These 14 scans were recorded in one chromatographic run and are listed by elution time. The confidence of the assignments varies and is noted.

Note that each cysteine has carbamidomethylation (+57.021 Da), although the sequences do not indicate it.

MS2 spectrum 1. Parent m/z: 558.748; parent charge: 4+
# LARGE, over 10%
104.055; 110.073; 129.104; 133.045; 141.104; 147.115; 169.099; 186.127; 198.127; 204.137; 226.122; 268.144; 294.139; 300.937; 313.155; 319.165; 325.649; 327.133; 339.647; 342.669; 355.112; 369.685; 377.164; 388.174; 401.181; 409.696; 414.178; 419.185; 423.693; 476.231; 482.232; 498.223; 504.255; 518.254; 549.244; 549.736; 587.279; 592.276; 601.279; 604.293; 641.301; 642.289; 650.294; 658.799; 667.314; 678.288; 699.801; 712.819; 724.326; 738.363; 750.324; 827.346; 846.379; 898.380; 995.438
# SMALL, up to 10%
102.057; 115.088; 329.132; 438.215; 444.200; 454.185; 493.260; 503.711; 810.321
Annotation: -
Peptide call: unknown

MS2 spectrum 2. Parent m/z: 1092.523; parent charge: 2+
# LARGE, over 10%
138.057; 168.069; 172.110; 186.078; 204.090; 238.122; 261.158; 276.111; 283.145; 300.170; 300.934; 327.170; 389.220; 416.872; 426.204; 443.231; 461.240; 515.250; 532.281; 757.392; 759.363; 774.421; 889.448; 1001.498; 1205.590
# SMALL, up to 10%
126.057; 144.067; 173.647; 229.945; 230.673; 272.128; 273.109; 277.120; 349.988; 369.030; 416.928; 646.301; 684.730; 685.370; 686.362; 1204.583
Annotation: -
Peptide call: not identified

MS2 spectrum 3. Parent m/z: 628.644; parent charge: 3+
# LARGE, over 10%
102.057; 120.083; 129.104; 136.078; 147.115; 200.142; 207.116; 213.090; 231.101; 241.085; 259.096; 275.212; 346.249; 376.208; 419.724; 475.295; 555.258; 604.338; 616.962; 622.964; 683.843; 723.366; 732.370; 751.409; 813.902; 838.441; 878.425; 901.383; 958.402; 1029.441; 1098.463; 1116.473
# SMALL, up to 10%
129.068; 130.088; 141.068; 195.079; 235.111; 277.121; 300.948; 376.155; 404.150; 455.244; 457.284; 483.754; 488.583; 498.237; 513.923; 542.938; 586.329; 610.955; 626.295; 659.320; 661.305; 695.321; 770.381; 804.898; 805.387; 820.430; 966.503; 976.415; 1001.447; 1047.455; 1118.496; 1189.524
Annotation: -
Peptide call: not identified

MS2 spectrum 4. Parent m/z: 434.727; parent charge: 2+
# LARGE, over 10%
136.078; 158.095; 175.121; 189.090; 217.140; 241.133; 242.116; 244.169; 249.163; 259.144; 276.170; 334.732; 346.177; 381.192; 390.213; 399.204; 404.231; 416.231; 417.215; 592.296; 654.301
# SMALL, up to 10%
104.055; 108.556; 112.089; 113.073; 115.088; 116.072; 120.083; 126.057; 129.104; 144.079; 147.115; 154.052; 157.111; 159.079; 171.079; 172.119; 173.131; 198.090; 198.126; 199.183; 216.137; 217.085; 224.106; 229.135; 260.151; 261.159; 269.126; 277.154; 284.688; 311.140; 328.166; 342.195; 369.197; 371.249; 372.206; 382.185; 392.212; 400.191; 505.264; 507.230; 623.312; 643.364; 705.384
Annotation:
M immonium	104.055
R-NH3 immonium	112.089
Y immonium	136.078
y1-H2O	157.111
y1-NH3	158.095
internal SA	159.079
y1	175.121
a2	249.163
b2-H2O	259.144
b2	277.154
b3-H2O	346.177
b4-H2O	417.215
y4	505.264
y5	592.296
y6	705.384
Peptide call: YLSAMQR
Confidence: 35%
Not ruled out: nothing close

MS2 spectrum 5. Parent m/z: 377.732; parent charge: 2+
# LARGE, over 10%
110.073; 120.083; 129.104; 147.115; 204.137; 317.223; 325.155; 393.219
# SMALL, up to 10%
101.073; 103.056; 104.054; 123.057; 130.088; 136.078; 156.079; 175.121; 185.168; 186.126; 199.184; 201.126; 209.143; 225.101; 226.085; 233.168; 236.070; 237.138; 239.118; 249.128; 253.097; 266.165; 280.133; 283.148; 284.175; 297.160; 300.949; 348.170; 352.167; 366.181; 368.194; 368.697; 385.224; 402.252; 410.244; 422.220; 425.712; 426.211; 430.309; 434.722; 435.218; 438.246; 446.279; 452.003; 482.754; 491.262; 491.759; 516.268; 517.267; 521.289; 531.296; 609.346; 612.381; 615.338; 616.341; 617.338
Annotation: -
Peptide call: none found

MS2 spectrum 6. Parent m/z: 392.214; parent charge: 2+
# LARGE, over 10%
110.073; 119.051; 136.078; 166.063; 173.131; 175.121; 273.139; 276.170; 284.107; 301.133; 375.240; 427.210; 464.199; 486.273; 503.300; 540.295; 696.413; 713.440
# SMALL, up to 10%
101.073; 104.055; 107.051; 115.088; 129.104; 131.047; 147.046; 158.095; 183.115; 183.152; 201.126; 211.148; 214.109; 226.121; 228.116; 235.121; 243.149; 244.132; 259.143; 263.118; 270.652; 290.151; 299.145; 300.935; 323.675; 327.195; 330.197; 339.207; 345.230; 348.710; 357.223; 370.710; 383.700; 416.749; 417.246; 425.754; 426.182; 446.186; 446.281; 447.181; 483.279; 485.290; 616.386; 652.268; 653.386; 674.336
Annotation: -
Peptide call: none found

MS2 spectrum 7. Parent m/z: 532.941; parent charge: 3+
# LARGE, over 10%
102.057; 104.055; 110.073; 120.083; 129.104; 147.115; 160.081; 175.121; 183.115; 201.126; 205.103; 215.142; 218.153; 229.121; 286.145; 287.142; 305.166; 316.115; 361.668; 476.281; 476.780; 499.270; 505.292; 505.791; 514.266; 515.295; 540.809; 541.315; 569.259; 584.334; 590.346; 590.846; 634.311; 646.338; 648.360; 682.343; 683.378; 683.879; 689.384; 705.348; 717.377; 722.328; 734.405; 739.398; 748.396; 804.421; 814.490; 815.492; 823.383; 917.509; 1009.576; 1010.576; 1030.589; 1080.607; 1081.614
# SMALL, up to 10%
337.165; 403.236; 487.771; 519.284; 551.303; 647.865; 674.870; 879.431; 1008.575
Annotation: -
Peptide call: unassigned

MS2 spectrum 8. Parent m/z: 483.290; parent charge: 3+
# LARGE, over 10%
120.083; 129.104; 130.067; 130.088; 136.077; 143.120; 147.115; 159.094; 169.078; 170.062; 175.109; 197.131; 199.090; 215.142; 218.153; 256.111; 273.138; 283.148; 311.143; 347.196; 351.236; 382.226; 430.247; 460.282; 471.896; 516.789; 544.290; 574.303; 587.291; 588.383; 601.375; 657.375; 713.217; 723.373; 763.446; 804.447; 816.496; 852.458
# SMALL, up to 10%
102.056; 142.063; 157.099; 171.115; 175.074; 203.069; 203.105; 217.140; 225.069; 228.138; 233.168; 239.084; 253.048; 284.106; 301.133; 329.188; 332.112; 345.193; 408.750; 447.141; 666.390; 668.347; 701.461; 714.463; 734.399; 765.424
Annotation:
y1-H2O	129.104
y1-NH3	130.088
a2	143.120
y1	147.115
b2	171.115
y2	218.153
y6	601.375
y7	714.463
b7	734.399
Peptide call: AVLHNQALGNVLAK
Confidence: 80%
Not ruled out: nothing close
Likely co-fragmented peptide: YFINPTGR (2+), giving b2 311.143, y4 430.247, y5 544.290, y6 657.375, y7 804.447

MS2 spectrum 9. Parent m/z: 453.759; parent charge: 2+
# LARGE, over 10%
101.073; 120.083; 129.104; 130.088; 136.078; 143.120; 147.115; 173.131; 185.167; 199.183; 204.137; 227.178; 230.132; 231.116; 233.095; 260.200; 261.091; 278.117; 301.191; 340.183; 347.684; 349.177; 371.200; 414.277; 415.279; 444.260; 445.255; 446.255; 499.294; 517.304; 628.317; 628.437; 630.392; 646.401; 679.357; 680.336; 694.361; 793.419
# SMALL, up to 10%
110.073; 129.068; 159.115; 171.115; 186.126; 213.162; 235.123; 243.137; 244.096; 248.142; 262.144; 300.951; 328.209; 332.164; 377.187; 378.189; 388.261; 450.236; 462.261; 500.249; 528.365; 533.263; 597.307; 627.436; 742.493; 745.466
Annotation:
Q immonium	101.073
F immonium	120.083
y1-H2O	129.104
y1-NH3	130.088
y1	147.115
a2	199.183
b2	227.178
y4	533.263
y5	680.336
y6	793.419
Peptide call: LLFEEQK
Confidence: 70%
Not ruled out: nothing close

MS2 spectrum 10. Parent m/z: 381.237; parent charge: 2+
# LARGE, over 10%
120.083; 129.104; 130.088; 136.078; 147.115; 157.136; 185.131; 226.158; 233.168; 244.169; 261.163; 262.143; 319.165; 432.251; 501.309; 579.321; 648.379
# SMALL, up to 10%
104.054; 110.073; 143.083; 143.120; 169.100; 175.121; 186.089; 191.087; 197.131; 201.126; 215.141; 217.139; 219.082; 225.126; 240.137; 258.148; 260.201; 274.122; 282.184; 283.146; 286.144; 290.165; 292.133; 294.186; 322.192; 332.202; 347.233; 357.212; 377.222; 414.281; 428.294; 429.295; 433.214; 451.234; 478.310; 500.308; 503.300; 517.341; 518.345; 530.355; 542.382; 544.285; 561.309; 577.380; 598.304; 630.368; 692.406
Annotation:
F immonium	120.083
y1-H2O	129.104
y1-NH3	130.088
y1	147.115
y2-H2O	226.158
a2	233.168
internal SGL-H2O	240.137
y2	244.169
internal SGL	258.148
b2	261.163
internal FSG-H2O	274.122
internal FSG	292.133
y4	414.281
y5	501.309
y6-H2O	630.368
y6	648.379
Peptide call: LFSGLPK
Confidence: 60%
Not ruled out: nothing close
Likely co-fragmented peptide: ALFLGDK (2+), giving b2 185.131, y2 262.143, y3 319.165, b3 332.202, y4 432.251, y5 579.321, y6 692.406

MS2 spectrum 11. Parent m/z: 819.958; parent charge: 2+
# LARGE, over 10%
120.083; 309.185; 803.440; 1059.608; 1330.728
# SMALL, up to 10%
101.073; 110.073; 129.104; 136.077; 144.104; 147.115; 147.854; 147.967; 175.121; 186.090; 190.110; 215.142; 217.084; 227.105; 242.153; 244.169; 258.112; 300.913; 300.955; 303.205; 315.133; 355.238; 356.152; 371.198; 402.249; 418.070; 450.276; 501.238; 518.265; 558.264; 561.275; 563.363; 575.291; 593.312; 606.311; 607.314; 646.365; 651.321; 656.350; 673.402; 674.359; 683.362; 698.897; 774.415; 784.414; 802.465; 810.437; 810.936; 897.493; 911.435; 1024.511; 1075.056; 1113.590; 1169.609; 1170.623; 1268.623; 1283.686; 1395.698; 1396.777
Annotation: -
Peptide call: no reliable match

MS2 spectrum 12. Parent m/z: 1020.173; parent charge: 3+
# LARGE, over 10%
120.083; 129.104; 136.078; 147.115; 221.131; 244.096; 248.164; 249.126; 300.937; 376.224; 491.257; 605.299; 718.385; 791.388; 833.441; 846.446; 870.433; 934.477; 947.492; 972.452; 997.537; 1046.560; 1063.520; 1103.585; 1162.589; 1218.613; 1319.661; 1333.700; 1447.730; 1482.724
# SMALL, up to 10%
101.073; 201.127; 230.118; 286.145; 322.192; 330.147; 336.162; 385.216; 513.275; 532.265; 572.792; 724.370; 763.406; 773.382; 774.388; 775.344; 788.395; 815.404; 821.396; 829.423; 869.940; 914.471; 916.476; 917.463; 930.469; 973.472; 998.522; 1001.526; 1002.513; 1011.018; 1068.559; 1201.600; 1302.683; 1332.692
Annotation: -
Peptide call: not identified

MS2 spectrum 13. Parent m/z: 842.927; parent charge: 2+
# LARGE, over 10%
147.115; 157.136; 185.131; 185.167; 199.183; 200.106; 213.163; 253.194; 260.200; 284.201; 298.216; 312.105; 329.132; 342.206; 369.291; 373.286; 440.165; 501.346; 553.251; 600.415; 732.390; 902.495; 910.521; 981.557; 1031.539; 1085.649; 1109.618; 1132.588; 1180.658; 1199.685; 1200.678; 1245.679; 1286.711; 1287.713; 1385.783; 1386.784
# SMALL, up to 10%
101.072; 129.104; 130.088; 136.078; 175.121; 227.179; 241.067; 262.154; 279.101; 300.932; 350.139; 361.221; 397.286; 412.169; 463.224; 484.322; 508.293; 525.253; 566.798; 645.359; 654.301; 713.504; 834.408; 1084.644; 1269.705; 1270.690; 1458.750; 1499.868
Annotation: -
Peptide call: unknown

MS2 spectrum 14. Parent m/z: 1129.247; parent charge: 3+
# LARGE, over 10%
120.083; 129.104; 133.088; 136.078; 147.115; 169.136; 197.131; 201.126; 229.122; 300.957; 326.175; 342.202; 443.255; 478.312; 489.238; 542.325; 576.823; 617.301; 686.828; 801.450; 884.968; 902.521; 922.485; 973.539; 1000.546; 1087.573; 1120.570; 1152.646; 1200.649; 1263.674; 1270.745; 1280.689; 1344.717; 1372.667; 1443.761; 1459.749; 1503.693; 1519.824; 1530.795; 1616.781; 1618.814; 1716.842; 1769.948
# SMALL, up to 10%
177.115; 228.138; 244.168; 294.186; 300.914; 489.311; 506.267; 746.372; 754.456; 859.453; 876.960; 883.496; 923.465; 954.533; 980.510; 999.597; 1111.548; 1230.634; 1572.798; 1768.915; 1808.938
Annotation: -
Peptide call: unassigned

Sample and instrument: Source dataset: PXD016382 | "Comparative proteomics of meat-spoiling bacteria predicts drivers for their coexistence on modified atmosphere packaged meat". Sample conditions: material: bacterial cells; medium: meat simulation medium; time: exponential growth phase. Protein cleavage by trypsin. The instrument in this experiment was Q Exactive HF-X; ions were fragmented by HCD.